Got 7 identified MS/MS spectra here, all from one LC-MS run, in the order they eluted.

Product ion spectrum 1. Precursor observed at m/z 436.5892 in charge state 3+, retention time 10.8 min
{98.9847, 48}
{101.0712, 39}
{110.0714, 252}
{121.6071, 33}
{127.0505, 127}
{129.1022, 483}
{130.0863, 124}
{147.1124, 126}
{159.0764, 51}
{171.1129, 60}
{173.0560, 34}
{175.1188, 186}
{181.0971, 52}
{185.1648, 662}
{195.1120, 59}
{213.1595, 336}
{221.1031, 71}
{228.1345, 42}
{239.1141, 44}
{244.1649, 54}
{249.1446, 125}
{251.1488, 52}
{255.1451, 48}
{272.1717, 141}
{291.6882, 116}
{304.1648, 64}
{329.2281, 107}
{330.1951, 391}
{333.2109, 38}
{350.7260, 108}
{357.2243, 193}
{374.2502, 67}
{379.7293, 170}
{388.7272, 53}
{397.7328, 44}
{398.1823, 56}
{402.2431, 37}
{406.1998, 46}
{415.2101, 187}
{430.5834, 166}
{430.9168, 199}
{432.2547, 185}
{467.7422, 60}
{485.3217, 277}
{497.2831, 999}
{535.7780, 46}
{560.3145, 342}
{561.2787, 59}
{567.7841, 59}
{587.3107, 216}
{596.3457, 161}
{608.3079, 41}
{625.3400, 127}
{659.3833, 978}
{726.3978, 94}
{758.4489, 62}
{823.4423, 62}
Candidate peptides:
1) RSIKPTQPQPR, very strong, 99%
Peak annotations:
mz,ion
497.28,y4+
485.32,b4+
430.92,parent-NH3+++
357.22,b3+
175.12,y1+
430.58,parent-H2O+++
272.17,y2+
625.34,y5+
249.14,y4++
291.69,b5++
329.23,a3+
823.44,y7+
255.15,y2-NH3+
397.73,b7-NH3++
101.07,imm Q
333.21,b6-H2O++

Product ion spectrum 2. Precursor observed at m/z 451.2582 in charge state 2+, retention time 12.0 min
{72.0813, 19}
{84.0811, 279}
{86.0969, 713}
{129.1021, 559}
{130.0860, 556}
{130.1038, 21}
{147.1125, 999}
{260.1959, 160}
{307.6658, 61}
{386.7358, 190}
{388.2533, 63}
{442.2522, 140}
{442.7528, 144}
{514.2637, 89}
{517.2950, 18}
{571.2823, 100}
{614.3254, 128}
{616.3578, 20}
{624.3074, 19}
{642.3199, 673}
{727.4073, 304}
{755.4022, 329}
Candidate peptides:
1) ERVEGAIK, very strong, 99%
Peak annotations:
mz,ion
147.11,y1+
86.10,imm L/I
642.32,b6+
129.10,y1-H2O+
130.09,y1-NH3+
755.40,b7+
727.41,a7+
84.08,imm K-NH3
386.74,y7++
260.20,y2+
442.75,parent-H2O++ iso1
442.25,parent-H2O++
614.33,a6+
571.28,b5+
514.26,b4+
388.25,y4+
130.10,y1-H2O+ iso1
616.36,y6+
624.31,b6-H2O+
72.08,imm V
517.30,y5+

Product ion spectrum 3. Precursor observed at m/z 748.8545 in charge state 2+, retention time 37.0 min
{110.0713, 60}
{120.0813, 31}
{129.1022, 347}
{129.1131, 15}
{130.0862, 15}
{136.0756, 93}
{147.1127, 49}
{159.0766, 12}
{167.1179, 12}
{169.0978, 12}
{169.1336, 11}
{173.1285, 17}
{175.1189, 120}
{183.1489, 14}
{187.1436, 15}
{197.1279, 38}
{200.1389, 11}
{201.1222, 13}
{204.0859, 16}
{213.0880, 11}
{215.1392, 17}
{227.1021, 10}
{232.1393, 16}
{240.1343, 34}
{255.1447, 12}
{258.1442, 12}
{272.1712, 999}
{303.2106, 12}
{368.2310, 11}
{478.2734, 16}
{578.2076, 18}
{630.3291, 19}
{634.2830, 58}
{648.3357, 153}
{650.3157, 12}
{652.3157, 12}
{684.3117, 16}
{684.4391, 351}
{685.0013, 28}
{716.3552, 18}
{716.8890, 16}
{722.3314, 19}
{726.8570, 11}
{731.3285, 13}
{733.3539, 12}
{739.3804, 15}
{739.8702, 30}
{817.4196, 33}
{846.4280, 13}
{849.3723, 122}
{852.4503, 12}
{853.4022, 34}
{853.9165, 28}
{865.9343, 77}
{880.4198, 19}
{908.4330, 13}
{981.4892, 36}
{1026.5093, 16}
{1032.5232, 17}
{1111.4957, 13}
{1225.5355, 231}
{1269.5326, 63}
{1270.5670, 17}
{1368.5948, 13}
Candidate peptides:
1) KVGTFDPYSDDPR, strong, 90%
Peak annotations:
mz,ion
272.17,y2+
1225.54,b11+
648.34,b6+
849.37,y7+
175.12,y1+
136.08,imm Y
1269.53,y11+
240.13,internal VGT-H2O
120.08,imm F
630.33,b6-H2O+
578.21,internal PYSDD
129.11,imm R
1368.59,y12+
159.08,internal GT
255.14,y2-NH3+
258.14,internal VGT
368.23,b4-H2O+
213.09,internal DP

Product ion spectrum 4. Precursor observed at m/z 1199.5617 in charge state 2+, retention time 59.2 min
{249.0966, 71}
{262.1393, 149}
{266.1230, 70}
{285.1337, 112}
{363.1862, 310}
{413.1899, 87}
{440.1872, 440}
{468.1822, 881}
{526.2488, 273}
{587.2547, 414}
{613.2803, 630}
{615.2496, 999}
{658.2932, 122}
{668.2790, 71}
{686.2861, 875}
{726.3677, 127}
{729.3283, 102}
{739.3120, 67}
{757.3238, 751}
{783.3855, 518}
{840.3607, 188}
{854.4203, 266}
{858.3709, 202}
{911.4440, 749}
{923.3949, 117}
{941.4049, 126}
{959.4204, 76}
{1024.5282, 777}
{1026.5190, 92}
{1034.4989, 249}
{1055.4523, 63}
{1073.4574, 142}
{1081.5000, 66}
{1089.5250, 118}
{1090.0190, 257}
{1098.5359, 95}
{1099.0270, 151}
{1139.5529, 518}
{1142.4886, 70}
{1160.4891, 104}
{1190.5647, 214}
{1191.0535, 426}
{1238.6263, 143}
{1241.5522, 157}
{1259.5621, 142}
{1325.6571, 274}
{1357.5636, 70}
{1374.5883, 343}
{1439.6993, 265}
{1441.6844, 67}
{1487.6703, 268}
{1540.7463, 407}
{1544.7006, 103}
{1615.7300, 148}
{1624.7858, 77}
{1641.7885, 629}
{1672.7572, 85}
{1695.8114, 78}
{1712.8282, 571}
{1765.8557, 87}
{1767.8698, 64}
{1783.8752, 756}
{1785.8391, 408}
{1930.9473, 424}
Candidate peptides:
1) SDQHFAATTNSVDLGAGLSYTDK, very strong, 99%
Peak annotations:
mz,ion
615.25,b5+
468.18,b4+
686.29,b6+
1024.53,y10+
1783.88,y18+
757.32,b7+
911.44,y9+
613.28,y5+
1641.79,y16+
1712.83,y17+
783.39,y7+
1139.55,y11+
440.19,a4+
1191.05,parent-NH3++
1930.95,y19+
587.25,a5+
1785.84,b18+
1540.75,y15+
1374.59,b13+
363.19,y3+
1325.66,y13+
526.25,y4+
1487.67,b14+
854.42,y8+
1439.70,y14+
1090.02,y21-NH3++
1034.50,y20++
858.37,b8+
840.36,b8-H2O+
1241.55,b12-H2O+
262.14,y2+
1615.73,b16+
1238.63,y12+
1073.46,b10+
1259.56,b12+
726.37,y6+
941.40,b9-H2O+
658.29,a6+
1089.53,y21-H2O++
285.13,internal HF
1160.49,b11+
1544.70,b15+
729.33,a7+
1098.54,y21++
413.19,internal QHF
1765.86,y18-H2O+
1672.76,b17+
1695.81,y17-NH3+
959.42,b9+
668.28,b6-H2O+
1357.56,b13-NH3+
266.12,internal QH
1142.49,b11-H2O+
739.31,b7-H2O+
1055.45,b10-H2O+

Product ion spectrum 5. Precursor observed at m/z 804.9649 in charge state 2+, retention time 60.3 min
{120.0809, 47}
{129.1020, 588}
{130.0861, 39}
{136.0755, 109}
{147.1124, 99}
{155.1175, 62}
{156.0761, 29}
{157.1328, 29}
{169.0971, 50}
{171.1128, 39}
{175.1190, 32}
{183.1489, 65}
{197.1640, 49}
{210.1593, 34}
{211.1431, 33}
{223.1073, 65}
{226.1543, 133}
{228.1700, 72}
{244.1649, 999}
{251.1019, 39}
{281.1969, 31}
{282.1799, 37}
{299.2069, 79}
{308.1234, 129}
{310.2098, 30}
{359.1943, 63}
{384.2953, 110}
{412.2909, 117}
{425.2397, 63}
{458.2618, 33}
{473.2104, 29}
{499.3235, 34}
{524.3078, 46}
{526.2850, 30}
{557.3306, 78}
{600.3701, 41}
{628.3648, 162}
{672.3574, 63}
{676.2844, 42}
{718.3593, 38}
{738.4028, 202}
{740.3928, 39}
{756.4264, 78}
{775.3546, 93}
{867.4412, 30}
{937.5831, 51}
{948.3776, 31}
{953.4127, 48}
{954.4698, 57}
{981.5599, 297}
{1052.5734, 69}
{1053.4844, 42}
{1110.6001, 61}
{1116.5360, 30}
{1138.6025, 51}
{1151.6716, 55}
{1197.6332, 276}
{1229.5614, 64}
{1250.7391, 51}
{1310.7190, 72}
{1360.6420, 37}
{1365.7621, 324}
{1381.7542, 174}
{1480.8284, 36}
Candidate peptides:
1) KVAISEPLVDVVDPK, very strong, 99%
Peak annotations:
mz,ion
244.16,y2+
129.10,y1-H2O+
1365.76,b13+
981.56,y9+
1197.63,y11+
1381.75,y13+
628.36,b6+
226.15,y2-H2O+
412.29,b4+
384.30,a4+
147.11,y1+
299.21,b3+
557.33,y5+
1310.72,y12+
228.17,b2+
359.19,y3+
425.24,internal PLVD
672.36,y6+
1110.60,y10+
1151.67,b11+
937.58,b9+
1250.74,b12+
524.31,internal PLVDV
600.37,a6+
171.11,internal VA
130.09,y1-NH3+
282.18,b3-NH3+
1480.83,y14+
499.32,b5+
210.16,b2-H2O+
458.26,y4+
211.14,b2-NH3+
281.20,b3-H2O+
310.21,internal PLV

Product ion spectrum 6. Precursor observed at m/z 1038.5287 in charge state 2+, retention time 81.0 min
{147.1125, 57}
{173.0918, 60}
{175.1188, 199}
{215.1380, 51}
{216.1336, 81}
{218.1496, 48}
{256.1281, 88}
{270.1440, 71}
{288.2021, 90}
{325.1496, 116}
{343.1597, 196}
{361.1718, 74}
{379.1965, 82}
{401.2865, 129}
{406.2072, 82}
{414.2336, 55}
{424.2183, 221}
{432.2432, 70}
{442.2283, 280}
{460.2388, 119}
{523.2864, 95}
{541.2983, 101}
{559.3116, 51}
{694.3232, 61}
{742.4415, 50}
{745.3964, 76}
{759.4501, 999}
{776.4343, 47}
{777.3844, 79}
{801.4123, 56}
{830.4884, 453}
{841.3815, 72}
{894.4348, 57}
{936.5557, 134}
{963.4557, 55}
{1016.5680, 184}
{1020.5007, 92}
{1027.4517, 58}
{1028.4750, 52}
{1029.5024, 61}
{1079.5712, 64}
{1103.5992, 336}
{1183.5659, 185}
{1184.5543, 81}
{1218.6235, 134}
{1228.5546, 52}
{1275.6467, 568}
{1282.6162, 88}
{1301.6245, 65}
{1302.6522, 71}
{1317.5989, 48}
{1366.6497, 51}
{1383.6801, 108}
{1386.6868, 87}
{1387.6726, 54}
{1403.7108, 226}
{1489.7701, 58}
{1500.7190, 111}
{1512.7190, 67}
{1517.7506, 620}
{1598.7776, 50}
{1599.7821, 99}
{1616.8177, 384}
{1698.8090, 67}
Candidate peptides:
1) ATTSVVNQGDSWAPNFLIR, very strong, 99%
Peak annotations:
mz,ion
759.45,y6+
1517.75,y13+
1275.65,y11+
830.49,y7+
1616.82,y14+
1103.60,y9+
442.23,b5-H2O+
1403.71,y12+
175.12,y1+
343.16,b4-H2O+
1016.57,y8+
1218.62,y10+
401.29,y3+
460.24,b5+
1500.72,y13-NH3+
541.30,b6-H2O+
1599.78,y14-NH3+
288.20,y2+
256.13,b3-H2O+
1386.69,y12-NH3+
361.17,b4+
432.24,a5+
173.09,b2+
801.41,b8+
1228.55,b12-H2O+
559.31,b6+
1317.60,b13+

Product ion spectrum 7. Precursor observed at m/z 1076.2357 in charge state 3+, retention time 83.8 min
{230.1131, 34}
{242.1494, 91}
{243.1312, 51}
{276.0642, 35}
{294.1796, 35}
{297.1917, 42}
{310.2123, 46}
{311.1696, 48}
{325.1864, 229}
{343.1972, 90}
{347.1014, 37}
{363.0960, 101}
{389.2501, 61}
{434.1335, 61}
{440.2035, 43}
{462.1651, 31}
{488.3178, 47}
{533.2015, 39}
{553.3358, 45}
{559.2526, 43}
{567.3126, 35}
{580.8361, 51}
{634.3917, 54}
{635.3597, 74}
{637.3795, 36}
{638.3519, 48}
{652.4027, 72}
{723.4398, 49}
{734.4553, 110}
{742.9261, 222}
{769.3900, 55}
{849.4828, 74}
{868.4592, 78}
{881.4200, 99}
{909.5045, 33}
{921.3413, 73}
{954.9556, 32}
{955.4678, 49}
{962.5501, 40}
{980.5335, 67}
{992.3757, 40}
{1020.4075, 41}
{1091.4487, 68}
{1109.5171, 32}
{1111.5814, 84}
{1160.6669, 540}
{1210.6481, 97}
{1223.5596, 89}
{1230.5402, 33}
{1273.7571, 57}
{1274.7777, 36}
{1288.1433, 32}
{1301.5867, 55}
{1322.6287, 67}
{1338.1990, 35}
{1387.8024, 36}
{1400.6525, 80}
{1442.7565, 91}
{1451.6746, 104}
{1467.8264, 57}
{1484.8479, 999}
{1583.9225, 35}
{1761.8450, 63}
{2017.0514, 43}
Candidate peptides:
1) IGATPIVAGEAMVSC(+57.02)DAVPNLPTIDFVVGGKK, very strong, 99%
Peak annotations:
mz,ion
1484.85,y14+
1160.67,y11+
325.19,b4-H2O+
742.93,y14++
734.46,y7+
363.10,internal SC(+57.02)D
1210.65,b13+
1442.76,y28++
242.15,b3+
343.20,b4+
1111.58,b12+
849.48,y8+
652.40,b7+
980.53,b11+
389.25,y4+
434.13,internal SC(+57.02)DA
1467.83,y14-NH3+
1273.76,y12+
634.39,b7-H2O+
580.84,y11++
723.44,b8+
311.17,internal VPN
488.32,y5+
310.21,internal PIV
553.34,b6+
2017.05,y19+
347.10,internal C(+57.02)DA
1387.80,y13+
637.38,y12++
1583.92,y15+
567.31,internal PIVAGE
276.06,internal C(+57.02)D
230.11,internal GAT
909.50,b10+
1288.14,y25++
462.17,internal VSC(+57.02)D
Probable co-eluting peptide: ELFPNVEVNTDEEPMLFK (2+, m/z 1076.02): y2+ 294.18, y5+ 635.36, y9+ 1109.52, y10+ 1223.56, y11+ 1322.63, y12+ 1451.67, y15+ 1761.85

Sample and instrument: Sample from Nasonia vitripennis. Proteomic profiling of heads, legs and testes of Nasonia vitripennis males across four successive pupal stages (white, red-eyed white, bicolor, black nymph), with a focus on testis differentiation. Each tissue and stage was sampled as three independent pools of 64 wasps. Cleavage enzyme: trypsin. Instrument | Q Exactive HF.